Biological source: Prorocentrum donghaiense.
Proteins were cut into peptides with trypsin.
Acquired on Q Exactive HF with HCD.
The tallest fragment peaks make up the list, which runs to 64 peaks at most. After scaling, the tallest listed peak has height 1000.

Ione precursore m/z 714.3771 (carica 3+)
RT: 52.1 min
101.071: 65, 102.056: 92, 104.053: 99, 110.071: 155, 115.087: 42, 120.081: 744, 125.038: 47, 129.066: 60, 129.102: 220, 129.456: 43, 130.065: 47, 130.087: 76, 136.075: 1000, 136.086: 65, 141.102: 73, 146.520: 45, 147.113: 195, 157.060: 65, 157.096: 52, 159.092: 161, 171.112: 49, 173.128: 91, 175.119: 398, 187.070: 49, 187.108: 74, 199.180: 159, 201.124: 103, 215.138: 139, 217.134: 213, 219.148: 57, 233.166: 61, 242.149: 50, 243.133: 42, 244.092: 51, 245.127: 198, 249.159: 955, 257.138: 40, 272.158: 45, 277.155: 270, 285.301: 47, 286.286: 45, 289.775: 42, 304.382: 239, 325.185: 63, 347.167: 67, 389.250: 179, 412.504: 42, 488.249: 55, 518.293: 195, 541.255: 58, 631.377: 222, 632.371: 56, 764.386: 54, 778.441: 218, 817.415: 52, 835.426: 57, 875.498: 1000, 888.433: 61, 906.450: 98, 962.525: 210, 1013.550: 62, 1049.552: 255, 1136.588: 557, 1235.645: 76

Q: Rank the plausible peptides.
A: YITGESIAAVSSSPFLETLR, confident

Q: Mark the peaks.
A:
  102.06 imm E
  120.08 imm F
  136.08 imm Y
  171.11 AV internal
  173.13 SI-CO internal
  175.12 y1+
  187.07 GE internal
  187.11 VS internal
  201.12 SI internal
  215.14 IT internal
  217.13 PF-CO internal
  242.15 AAV internal
  243.13 LE internal
  245.13 PF internal
  249.16 a2+
  272.16 ITG internal
  277.16 b2+
  389.25 y3+
  518.29 y4+
  631.38 y5+
  764.39 b7+
  778.44 y6+
  817.42 b8-H2O+
  835.43 b8+
  875.50 y7+
  888.43 b9-H2O+
  906.45 b9+
  962.53 y8+
  1049.55 y9+
  1136.59 y10+
  1235.65 y11+

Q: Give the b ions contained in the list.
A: b2, b7, b8 and b9.